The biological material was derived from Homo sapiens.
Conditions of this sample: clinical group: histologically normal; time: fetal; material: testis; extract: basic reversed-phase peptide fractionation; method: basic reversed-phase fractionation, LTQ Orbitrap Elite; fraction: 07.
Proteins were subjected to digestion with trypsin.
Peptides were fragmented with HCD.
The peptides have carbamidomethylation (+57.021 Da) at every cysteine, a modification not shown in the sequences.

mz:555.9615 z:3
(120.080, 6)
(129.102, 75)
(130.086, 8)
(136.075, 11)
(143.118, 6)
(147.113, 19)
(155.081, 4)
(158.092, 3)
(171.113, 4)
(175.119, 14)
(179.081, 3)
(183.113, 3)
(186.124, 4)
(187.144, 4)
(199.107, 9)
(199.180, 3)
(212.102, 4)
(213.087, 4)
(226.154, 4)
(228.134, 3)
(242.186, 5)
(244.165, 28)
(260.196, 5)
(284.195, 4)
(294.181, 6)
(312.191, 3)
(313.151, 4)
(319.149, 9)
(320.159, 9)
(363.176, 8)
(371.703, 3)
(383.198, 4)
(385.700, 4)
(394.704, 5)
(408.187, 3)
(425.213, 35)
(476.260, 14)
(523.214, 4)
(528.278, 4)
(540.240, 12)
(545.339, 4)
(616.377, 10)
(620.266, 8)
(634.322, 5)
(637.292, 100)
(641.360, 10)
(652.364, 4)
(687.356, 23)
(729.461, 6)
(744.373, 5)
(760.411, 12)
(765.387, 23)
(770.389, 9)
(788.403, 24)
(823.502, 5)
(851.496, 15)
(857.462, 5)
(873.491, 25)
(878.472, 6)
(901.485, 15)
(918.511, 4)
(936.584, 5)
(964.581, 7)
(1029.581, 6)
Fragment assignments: 136.075 -> immonium Y, 158.092 -> y1-17, 175.119 -> y1, 179.081 -> a1, 212.102 -> int PN, 213.087 -> int PD, 226.154 -> int KP, 242.186 -> int LK, 313.151 -> int PNT, 319.149 -> y5^2+, 363.176 -> b2, 383.198 -> y6^2+, 385.700 -> b6-18^2+, 394.704 -> b6^2+, 408.187 -> y3-17, 425.213 -> y3, 476.260 -> b3, 523.214 -> y4-17, 540.240 -> y4, 620.266 -> y5-17, 637.292 -> y5, 687.356 -> b5, 760.411 -> a6, 765.387 -> y6, 770.389 -> b6-18, 788.403 -> b6, 873.491 -> a7, 878.472 -> y7, 901.485 -> b7, 1029.581 -> b8
Suggested sequence: [Carbamyl]-YRLPNTLKPDSYR
How sure: high
Mass error: -0.5 ppm
Intensity explained: 57%
Source protein: Aminopeptidase N (ANPEP, P15144)
Protein positions: 74-86
Taxon: Homo sapiens
Neutral mass: 1664.863 Da
Order not fixed by the main ion series: Y1-R2, P4-N5, S11-Y12